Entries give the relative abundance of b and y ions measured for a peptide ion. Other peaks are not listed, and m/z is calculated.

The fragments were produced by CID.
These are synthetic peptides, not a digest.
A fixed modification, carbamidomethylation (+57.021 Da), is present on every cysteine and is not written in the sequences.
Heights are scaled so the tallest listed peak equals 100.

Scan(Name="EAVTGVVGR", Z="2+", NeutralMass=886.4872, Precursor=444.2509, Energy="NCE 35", mz=np.array([175.119, 201.087, 232.140, 294.677, 300.155, 331.209, 344.211, 401.203, 430.277, 458.225, 487.299, 557.293, 588.346, 656.361, 687.415, 713.383]), rel=np.array([4, 6, 42, 9, 8, 100, 11, 5, 15, 1, 47, 4, 39, 2, 9, 1]), ion=["y1", "b2", "y2", "y6++", "b3", "y3", "y7++", "b4", "y4", "b5", "y5", "b6", "y6", "b7", "y7", "b8"])

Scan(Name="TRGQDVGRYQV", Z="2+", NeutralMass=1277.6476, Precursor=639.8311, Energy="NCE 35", mz=np.array([258.156, 315.178, 409.208, 435.731, 443.236, 511.257, 517.262, 558.263, 565.309, 581.292, 589.307, 622.331, 657.331, 714.353, 721.399, 836.426, 964.485, 1021.506]), rel=np.array([4, 1, 1, 11, 3, 1, 6, 100, 2, 20, 4, 34, 5, 3, 99, 5, 1, 15]), ion=["b2", "b3", "y3", "b8++", "b4", "y9++", "b9++", "b5", "y4", "b10++", "y10++", "y5", "b6", "b7", "y6", "y7", "y8", "y9"])

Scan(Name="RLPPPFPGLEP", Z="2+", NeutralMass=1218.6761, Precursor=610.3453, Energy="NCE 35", mz=np.array([245.113, 270.192, 354.713, 358.197, 367.245, 403.240, 415.219, 464.298, 488.292, 512.271, 552.814, 708.419, 756.393, 805.472, 853.445, 862.493, 950.498, 975.577, 1104.620]), rel=np.array([2, 8, 26, 2, 1, 5, 22, 3, 11, 32, 100, 53, 3, 38, 6, 6, 11, 19, 23]), ion=["y2", "b2", "b6++", "y3", "b3", "b7++", "y4", "b4", "b9++", "y5", "b10++", "b6", "y7", "b7", "y8", "b8", "y9", "b9", "b10"])

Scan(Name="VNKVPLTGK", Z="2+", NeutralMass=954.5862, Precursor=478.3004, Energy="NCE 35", mz=np.array([147.113, 204.134, 214.119, 305.182, 307.697, 326.213, 342.214, 371.745, 376.737, 405.248, 418.266, 428.766, 441.282, 515.319, 538.335, 614.387, 651.419, 742.482, 752.466, 809.488, 856.525]), rel=np.array([2, 3, 12, 7, 2, 2, 18, 23, 1, 2, 2, 60, 47, 100, 1, 64, 3, 40, 3, 3, 3]), ion=["y1", "y2", "b2", "y3", "y6++", "b6++", "b3", "y7++", "b7++", "b8++", "y4", "y8++", "b4", "y5", "b5", "y6", "b6", "y7", "b7", "b8", "y8"])

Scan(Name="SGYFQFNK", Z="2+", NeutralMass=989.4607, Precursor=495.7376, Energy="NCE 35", mz=np.array([145.061, 147.113, 261.156, 308.124, 408.224, 423.711, 452.222, 455.193, 536.283, 583.251, 683.351, 730.320, 844.362, 846.414, 903.436]), rel=np.array([1, 2, 10, 35, 29, 70, 7, 17, 37, 26, 100, 12, 9, 28, 4]), ion=["b2", "y1", "y2", "b3", "y3", "y6++", "y7++", "b4", "y4", "b5", "y5", "b6", "b7", "y6", "y7"])

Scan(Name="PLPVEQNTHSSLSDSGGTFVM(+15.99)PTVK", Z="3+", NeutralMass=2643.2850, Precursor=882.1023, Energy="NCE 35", mz=np.array([444.282, 508.762, 526.776, 536.308, 552.278, 591.317, 595.794, 652.336, 664.366, 671.321, 690.385, 695.852, 753.365, 778.409, 796.881, 814.895, 825.392, 837.454, 853.903, 904.427, 933.949, 938.502, 977.961, 990.970, 995.523, 1016.516, 1027.495, 1052.544, 1055.000, 1101.013, 1103.548, 1119.521, 1139.577, 1169.055, 1190.580, 1200.063, 1217.581, 1249.597, 1254.604, 1303.664, 1341.635, 1390.696, 1505.723, 1541.752]), rel=np.array([17, 2, 1, 4, 2, 19, 4, 3, 3, 2, 27, 4, 27, 3, 25, 2, 12, 36, 8, 14, 2, 8, 21, 5, 19, 3, 22, 17, 4, 30, 1, 6, 14, 3, 3, 2, 100, 7, 6, 3, 8, 2, 2, 1]), ion=["y4", "b9++", "y10++", "b5", "b10++", "y5", "b11++", "b12++", "b6", "y13++", "y6", "b13++", "b14++", "b7", "b15++", "y16++", "b16++", "y7", "b17++", "b18++", "y18++", "y8", "b19++", "y19++", "y9", "b9", "b20++", "y10", "y20++", "b21++", "b10", "y21++", "y11", "y22++", "b11", "b23++", "y23++", "b24++", "y12", "b12", "y13", "b13", "b14", "y15"])

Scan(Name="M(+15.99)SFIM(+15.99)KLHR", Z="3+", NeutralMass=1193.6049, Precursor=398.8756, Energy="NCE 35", mz=np.array([175.119, 213.135, 235.075, 312.178, 350.700, 382.143, 407.242, 425.262, 480.776, 495.227, 510.754, 524.292, 553.357]), rel=np.array([12, 6, 12, 18, 18, 24, 29, 12, 100, 12, 12, 88, 6]), ion=["y1", "y3++", "b2", "y2", "y5++", "b3", "y6++", "y3", "y7++", "b4", "b8++", "y8++", "y4"])

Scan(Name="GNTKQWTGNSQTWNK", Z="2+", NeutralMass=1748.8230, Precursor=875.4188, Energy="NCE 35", mz=np.array([447.235, 494.236, 529.273, 548.283, 601.781, 676.341, 715.352, 739.363, 745.345, 763.373, 789.887, 802.366, 816.400, 934.438, 987.464, 1035.485, 1202.555, 1221.565, 1303.603, 1349.623, 1489.682]), rel=np.array([13, 7, 47, 27, 13, 13, 33, 33, 80, 27, 33, 13, 27, 67, 13, 93, 20, 100, 20, 60, 20]), ion=["y3", "b9++", "b5", "y4", "b11++", "y5", "b6", "y12++", "b13++", "y6", "y13++", "b14++", "b7", "y8", "b9", "y9", "b11", "y10", "b12", "y11", "b13"])

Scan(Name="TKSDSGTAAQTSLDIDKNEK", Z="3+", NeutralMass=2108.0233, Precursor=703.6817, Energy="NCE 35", mz=np.array([230.150, 373.706, 390.198, 432.209, 518.293, 519.241, 531.277, 581.801, 624.807, 633.320, 645.830, 677.310, 681.349, 682.320, 746.404, 748.347, 767.391, 795.902, 819.384, 839.418, 861.431, 896.932, 940.448, 947.443, 974.515, 981.966, 1061.547, 1162.595]), rel=np.array([3, 2, 1, 2, 5, 2, 2, 2, 1, 3, 2, 3, 4, 4, 3, 2, 2, 7, 2, 14, 7, 9, 100, 2, 3, 2, 3, 2]), ion=["b2", "y6++", "y3", "b4", "y4", "b5", "y9++", "y10++", "b13++", "y5", "y11++", "b7", "y12++", "b14++", "y6", "b8", "y14++", "y15++", "b9", "y16++", "y7", "y17++", "y18++", "b10", "y8", "b19++", "y9", "y10"])